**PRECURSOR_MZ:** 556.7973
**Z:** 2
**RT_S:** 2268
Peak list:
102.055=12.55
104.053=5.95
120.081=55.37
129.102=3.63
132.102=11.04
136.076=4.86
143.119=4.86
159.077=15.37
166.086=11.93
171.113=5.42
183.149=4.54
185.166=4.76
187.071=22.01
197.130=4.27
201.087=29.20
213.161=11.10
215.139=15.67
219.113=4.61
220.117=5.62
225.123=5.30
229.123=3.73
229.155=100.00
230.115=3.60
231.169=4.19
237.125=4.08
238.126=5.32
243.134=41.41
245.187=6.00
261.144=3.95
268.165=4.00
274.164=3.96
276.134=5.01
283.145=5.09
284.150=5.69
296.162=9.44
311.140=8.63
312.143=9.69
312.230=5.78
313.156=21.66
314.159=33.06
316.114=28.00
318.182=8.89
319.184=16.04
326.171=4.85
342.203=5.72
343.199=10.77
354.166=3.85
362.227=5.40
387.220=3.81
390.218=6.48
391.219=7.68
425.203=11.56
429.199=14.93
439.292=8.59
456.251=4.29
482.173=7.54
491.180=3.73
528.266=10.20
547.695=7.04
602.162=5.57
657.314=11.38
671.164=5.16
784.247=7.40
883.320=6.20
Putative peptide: DAELVEINPL, probability 99%
Chemical formula: C49H81N11O18; Error: +3.5 ppm; Matched intensity: 34%; Bonds covered: 8 of 9; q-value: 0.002
Fragment annotation: E immonium at 102.055, y1 at 132.102, a2 at 159.077, b2 at 187.071, y2 at 229.155, b3 at 316.114, y3-NH3 at 326.171, int ELV at 342.203, y3 at 343.199, b4 at 429.199, b5 at 528.266, b6 at 657.314

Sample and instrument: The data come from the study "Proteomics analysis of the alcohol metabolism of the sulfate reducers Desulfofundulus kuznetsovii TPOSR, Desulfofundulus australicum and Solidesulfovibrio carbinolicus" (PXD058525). Sample conditions: organism: Desulfofundulus kuznetsovii; strain: TPOSR; material: cells; genotype: wild type; treatment: electron donor: butanol; dose: 5 mM; medium: sulfate basal medium with cobalt and vitamin B12; time: mid-exponential phase; setting: 55 °C. Proteolytic enzyme: trypsin. Tandem mass spectra were obtained on Orbitrap Exploris 480 by means of HCD fragmentation.